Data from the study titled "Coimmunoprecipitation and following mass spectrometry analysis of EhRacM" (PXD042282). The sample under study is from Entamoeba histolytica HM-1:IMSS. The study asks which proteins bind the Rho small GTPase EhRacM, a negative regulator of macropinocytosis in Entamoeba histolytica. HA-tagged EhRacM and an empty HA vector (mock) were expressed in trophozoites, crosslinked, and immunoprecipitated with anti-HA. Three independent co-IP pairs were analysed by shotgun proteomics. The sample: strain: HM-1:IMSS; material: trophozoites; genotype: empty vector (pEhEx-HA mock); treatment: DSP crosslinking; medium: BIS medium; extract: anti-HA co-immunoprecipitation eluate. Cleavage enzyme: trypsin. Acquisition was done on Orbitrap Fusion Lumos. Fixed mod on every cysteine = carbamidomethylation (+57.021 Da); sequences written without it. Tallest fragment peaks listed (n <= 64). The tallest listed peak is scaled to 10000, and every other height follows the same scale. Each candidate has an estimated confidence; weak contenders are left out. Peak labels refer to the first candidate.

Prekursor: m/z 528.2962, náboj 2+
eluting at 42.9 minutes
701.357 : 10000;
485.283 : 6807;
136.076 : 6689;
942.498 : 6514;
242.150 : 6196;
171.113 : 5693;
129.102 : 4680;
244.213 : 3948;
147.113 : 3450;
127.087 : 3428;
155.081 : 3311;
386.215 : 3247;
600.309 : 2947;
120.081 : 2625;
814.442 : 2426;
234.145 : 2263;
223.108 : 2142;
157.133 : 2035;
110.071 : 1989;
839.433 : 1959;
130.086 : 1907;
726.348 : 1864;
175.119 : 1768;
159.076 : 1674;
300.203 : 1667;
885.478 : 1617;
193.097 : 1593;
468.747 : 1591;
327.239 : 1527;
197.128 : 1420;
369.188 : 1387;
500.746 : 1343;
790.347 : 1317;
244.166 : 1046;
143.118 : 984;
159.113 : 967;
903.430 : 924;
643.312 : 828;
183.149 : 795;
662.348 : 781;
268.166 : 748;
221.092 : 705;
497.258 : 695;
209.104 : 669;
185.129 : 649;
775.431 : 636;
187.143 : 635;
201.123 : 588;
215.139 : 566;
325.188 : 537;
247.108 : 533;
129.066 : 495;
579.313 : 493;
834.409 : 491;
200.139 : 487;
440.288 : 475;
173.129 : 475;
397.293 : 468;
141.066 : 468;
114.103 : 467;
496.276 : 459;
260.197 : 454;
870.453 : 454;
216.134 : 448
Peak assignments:
- 701.36: y6
- 485.28: y4
- 942.50: y9
- 242.15: b3
- 171.11: b2
- 386.22: y3
- 600.31: y5
- 814.44: y7
- 157.13: int(AI-CO)
- 175.12: y1
- 885.48: y8
- 197.13: int(VP)
- 369.19: y3-NH3
- 143.12: a2
- 185.13: int(AI)
- 187.14: int(IT-CO)
- 215.14: int(IT)
- 129.07: int(GA)
Shortlist:
#1 IGAITDVPNR (0.99)
Modified residues: none | Precursor mass error: +0.7 ppm | Bonds covered: 8 of 9 | Protein: 90 kDa heat shock protein, putative (EHI_163480, C4M3S9) | Location: 445-454 | Species: Entamoeba histolytica | Residues the ladder does not order: P8-N9
Likely interfering peptide: GPLM[+15.9949]M[+15.9949]YVSK (2+), giving y1 147.11, b2 155.08, y2 234.15, b3 268.17, y4 496.28, y5 643.31, y6 790.35, y7 903.43